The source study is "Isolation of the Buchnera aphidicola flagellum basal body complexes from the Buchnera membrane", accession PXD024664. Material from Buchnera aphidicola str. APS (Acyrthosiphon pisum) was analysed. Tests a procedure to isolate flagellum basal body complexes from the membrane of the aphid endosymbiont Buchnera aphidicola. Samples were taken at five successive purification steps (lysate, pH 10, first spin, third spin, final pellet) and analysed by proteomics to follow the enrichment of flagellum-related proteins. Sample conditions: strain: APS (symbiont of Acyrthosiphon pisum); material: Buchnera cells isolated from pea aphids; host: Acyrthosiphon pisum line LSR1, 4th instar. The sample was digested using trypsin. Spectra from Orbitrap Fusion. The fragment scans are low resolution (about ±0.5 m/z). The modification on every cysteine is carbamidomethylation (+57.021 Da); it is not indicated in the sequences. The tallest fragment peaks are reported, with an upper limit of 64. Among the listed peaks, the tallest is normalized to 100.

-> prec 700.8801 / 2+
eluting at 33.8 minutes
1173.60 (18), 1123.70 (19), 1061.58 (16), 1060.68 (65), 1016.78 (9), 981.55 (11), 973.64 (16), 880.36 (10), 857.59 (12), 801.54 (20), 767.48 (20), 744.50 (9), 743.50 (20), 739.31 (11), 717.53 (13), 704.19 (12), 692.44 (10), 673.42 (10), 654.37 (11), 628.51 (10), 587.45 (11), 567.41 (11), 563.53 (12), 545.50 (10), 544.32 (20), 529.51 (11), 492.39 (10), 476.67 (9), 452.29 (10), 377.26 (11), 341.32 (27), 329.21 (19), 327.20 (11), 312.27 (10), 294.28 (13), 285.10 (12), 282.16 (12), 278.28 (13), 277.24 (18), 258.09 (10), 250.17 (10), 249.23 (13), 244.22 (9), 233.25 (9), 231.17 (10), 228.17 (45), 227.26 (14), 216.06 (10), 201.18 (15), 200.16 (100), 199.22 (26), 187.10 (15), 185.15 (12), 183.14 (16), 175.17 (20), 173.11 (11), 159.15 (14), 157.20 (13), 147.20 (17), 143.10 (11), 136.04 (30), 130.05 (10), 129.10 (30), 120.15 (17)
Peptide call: NLISGDSGIHIFK (confidence 99%)
Monoisotopic mass: 1399.7460 Da
Precursor mass error: -0.2 ppm
Share of listed intensity explained: 42%
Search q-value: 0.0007
Measured neutral mass: 1399.746 Da
Residues whose order the peaks leave open: N1-L2, G5-D6, S7-I9, H10-I11
Interpreted peaks:
120.15: F immonium
129.10: y1-H2O
147.20: y1
200.16: a2
228.17: b2
277.24: y2-NH3
294.28: y2
341.32: b3
544.32: y4
587.45: y11++
801.54: y7
857.59: b9
973.64: y9
1060.68: y10
1061.58: y10 isotope
1173.60: y11